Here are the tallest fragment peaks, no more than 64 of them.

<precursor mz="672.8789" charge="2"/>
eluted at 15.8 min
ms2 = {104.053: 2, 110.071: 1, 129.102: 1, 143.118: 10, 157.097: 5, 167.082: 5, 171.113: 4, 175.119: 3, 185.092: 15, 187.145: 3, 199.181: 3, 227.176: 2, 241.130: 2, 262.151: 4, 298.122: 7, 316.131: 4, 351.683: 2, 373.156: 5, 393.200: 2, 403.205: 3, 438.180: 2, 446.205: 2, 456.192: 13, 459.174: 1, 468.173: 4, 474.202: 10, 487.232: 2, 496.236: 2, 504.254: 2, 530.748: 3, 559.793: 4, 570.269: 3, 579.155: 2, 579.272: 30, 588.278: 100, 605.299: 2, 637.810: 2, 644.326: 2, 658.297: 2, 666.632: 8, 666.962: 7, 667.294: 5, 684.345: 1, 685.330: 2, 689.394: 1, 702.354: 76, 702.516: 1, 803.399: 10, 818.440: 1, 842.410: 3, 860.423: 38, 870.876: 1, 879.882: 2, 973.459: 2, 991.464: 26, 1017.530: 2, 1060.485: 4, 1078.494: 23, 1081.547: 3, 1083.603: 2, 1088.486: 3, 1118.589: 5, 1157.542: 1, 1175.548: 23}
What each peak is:
y1: 175.119
a2: 199.181
b2: 227.176
y2: 262.151
y10++: 559.793
y6: 689.394
y7: 818.440
y9: 1017.530
b10: 1083.603
y10: 1118.589
Ranked matches: {"IITAQEAKLDSR": "probable, 90%"}
Elemental formula: C57H101N17O20 | Intensity explained: 5% | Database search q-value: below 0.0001 | Taxon: Cellulophaga lytica | Observed mass: 1343.743 Da | Order not shown by the fragments: A4-Q5, A7-D10
Apparently also in the isolation window: AVPSMGTPTTGGNR/2 at m/z 673.33, with b2 171.113, y4 403.205, y5 504.254, y6 605.299, y7 702.354, y8 803.399, b9 842.410, y9 860.423, y10 991.464, y11 1078.494, y12 1175.548

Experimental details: Organisms in this study: Cellulophaga lytica and Pseudosulfitobacter pseudonitzschiae. Sample details: material: cells from agar colonies; medium: RMAR agar (1.2% agar). Enzyme used for proteolysis: trypsin. The fragmentation method was HCD, and the measurements were made on Orbitrap Exploris 480.